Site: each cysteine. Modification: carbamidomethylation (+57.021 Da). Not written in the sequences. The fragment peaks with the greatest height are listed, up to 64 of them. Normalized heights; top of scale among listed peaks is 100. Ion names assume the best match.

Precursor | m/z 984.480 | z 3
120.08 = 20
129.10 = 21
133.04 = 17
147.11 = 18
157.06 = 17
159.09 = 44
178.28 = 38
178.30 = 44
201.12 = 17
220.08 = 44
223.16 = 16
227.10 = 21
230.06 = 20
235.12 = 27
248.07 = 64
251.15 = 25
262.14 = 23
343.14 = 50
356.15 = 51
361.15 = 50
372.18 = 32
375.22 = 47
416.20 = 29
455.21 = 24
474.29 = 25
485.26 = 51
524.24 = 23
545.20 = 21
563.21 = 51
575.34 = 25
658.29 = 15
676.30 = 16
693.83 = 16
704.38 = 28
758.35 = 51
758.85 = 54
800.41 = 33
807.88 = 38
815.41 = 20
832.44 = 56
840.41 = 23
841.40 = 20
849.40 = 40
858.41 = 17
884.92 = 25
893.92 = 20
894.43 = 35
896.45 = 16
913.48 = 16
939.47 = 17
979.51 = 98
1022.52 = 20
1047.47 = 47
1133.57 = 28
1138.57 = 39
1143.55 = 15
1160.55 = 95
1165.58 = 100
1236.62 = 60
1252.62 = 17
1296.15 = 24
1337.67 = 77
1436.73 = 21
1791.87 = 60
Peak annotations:
m/z 147.11: y1
m/z 262.14: y2
m/z 375.22: y3
m/z 474.29: y4
m/z 575.34: y5
m/z 704.38: y6
m/z 832.44: y7
m/z 979.51: y8
m/z 1165.58: y9
m/z 1236.62: y10
m/z 1337.67: y11
m/z 1791.87: y15
m/z 896.45: y15(2+)
m/z 1138.57: y19(2+)
m/z 1252.62: y21(2+)
m/z 1296.15: y22(2+)
m/z 248.07: b2
m/z 361.15: b3
m/z 563.21: b5
m/z 676.30: b6
m/z 1047.47: b9
m/z 524.24: b9(2+)
m/z 1160.55: b10
m/z 693.83: b12(2+)
m/z 758.35: b13(2+)
m/z 807.88: b14(2+)
m/z 858.41: b15(2+)
m/z 893.92: b16(2+)
m/z 129.10: y1-H2O
m/z 815.41: y7-NH3
m/z 230.06: b2-H2O
m/z 343.14: b3-H2O
m/z 545.20: b5-H2O
m/z 658.29: b6-H2O
m/z 849.40: b15-H2O(2+)
m/z 884.92: b16-H2O(2+)
m/z 133.04: a1
m/z 220.08: a2
m/z 201.12: SL internal
m/z 223.16: HI-CO internal
m/z 227.10: PE internal
m/z 235.12: PH internal
m/z 251.15: HI internal
m/z 356.15: PEE internal
m/z 372.18: PHH internal
m/z 455.21: PEEV internal
m/z 485.26: IPHH internal
m/z 120.08: Imm-F
m/z 159.09: Imm-W
m/z 758.85: b13(2+) iso1
m/z 894.43: b16(2+) iso1
Sequence: CSLSDIPHHIPEEVTAWFQETVLDK - 0.99
Mods: only the fixed ones
Formula: C132H199N33O42S
Intensity explained: 86%
Bonds covered: 20 of 24
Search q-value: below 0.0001
Organism: Mus musculus
Neutral mass: 2950.418 Da

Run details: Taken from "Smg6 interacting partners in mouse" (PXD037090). The biological source of the sample is Mus musculus. Experimental condition: material: chromatoid body from testis; genotype: control (Smg6 floxed, Ngn3-Cre negative); extract: DDX4 immunoprecipitation (chromatoid body isolation). The proteins underwent trypsin digestion. The fragmentation method was HCD, and the measurements were made on LTQ Orbitrap Elite.